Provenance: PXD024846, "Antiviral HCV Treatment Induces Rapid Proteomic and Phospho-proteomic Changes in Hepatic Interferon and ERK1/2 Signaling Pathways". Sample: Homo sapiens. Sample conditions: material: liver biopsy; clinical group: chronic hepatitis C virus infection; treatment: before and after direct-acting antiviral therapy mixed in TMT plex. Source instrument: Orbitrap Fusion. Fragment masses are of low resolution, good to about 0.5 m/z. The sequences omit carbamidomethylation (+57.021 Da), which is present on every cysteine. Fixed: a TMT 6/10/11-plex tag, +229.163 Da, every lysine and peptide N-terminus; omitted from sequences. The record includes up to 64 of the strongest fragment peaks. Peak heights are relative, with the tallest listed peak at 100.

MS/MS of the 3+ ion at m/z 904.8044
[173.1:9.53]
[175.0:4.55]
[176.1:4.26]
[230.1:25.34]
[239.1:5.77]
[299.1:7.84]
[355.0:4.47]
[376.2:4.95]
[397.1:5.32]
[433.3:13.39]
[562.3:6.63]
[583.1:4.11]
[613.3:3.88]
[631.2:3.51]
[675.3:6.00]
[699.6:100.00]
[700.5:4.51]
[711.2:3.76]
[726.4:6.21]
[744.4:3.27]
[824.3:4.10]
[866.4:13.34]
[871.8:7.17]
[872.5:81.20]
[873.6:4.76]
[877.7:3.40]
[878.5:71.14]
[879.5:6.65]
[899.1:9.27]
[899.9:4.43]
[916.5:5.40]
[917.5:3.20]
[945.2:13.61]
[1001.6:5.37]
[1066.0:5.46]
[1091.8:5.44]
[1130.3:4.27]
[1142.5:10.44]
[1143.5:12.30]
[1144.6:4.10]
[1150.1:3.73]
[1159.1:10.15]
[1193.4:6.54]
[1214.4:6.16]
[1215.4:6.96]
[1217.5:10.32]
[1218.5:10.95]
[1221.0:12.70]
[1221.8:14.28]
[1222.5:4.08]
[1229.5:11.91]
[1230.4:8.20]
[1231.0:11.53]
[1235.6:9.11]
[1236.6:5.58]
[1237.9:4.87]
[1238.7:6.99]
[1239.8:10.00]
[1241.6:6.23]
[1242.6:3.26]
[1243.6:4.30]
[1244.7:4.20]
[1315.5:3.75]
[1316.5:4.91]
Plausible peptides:
* S(+79.97)GEQIFTQDVRPEQLLEGK 0.99
Mods: phosphorylation on S1
Molecular formula: C110[13C]8H193N28[15N]2O40P
Calculated monoisotopic mass: 2711.3937 Da
Precursor mass error: -0.9 ppm
Bonds covered: 13 of 18
Taxon: Homo sapiens
Measured neutral mass: 2711.391 Da
Residues the ladder does not order: T7-D9, V10-R11, P12-E13, Q14-L15
Matched peaks: 376.2 y1, 433.3 y2, 562.3 y3, 675.3 y4, 916.5 y6, 1142.5 y8, 699.6 y10++, 871.8 y13++, 945.2 y14++, 1001.6 y15++, 1130.3 y17++, 397.1 b1, 583.1 b3, 711.2 b4, 824.3 b5, 1315.5 b9, 613.3 b4-H3PO4, 726.4 b5-H3PO4, 1217.5 b9-H3PO4, 1091.8 b17-H3PO4++, 872.5 precursor-H3PO4+++, 917.5 y6 M+1